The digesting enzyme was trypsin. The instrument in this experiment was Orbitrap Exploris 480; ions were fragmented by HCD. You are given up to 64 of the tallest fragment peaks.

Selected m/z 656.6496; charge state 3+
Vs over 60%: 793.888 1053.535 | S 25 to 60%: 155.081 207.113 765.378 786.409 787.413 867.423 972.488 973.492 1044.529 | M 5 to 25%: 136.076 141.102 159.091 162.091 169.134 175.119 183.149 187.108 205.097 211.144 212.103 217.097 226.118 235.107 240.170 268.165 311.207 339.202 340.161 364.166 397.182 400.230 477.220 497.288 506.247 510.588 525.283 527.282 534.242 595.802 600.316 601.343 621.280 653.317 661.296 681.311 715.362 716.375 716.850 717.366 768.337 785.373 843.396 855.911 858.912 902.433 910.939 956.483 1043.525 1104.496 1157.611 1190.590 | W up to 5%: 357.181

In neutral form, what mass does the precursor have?
1966.927 Da, calculated as (m/z − 1.00728) × 3.

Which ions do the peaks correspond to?
175.119,y1
600.316,y4
843.396,y6
956.483,y7
1053.535,y8
1190.590,y9
595.802,y9++
716.850,y11++
765.378,y12++
793.888,y13++
867.423,y14++
910.939,y15++
235.107,b2
785.373,y13-NH3++
858.912,y14-NH3++
902.433,y15-NH3++
217.097,b2-H2O
364.166,b3-H2O
207.113,a2
183.149,internal PI-CO
205.097,internal FG
211.144,internal PI
212.103,internal PN
340.161,internal PNQ
397.182,internal GPNQ
477.220,internal PNQH
136.076,immonium Y

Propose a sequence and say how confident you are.
FSFGPNQHPIQDYYVR (confidence 0.99)
Probably mixed in: GPLAWADTVGPAR, charge 2, m/z 655.85; its peaks: b2 155.081, b3 268.165, b4 339.202, y4 400.230, b5 525.283, y8 786.409, y9 972.488, y10 1043.525